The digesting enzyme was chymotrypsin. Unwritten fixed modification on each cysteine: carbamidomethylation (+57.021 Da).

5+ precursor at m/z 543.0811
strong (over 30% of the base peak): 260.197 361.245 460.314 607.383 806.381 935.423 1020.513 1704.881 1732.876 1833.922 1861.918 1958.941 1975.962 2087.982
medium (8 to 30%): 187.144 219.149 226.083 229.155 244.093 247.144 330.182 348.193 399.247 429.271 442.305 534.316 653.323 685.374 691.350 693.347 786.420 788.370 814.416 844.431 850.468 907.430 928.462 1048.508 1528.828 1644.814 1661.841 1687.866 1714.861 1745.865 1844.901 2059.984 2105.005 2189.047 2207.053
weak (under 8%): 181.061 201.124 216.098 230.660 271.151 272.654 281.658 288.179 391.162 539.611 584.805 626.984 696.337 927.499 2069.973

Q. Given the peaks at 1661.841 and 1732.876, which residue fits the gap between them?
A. That is a gap of 71.035, so it matches alanine (A) (residue mass 71.037).

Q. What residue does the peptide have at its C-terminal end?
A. Residue: lysine (K).

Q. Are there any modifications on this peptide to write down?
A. No, none to report.

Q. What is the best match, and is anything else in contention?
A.
  RNKYEDEINKRTNAENEFVTIK (0.99)

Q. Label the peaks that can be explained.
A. 201.124 -> int. VT | 216.098 -> int. TN | 219.149 -> int. FV-CO | 226.083 -> int. EN-H2O | 230.660 -> y4²⁺ | 244.093 -> int. EN | 247.144 -> int. FV | 260.197 -> y2 | 271.151 -> b2 | 272.654 -> b4-H2O²⁺ | 281.658 -> b4²⁺ | 330.182 -> int. FVT-H2O | 348.193 -> int. FVT | 361.245 -> y3 | 391.162 -> int. NEF | 399.247 -> b3 | 442.305 -> y4-H2O | 460.314 -> y4 | 607.383 -> y5 | 691.350 -> b5 | 788.370 -> b6-H2O | 806.381 -> b6 | 814.416 -> y20³⁺ | 850.468 -> y7 | 907.430 -> a7 | 935.423 -> b7 | 1020.513 -> a8 | 1048.508 -> b8 | 1644.814 -> b13-NH3 | 1661.841 -> b13 | 1704.881 -> a14 | 1714.861 -> b14-H2O | 1732.876 -> b14 | 1833.922 -> a15 | 1844.901 -> b15-NH3 | 1861.918 -> b15 | 1958.941 -> b16-NH3 | 1975.962 -> b16 | 2087.982 -> b17-NH3 | 2105.005 -> b17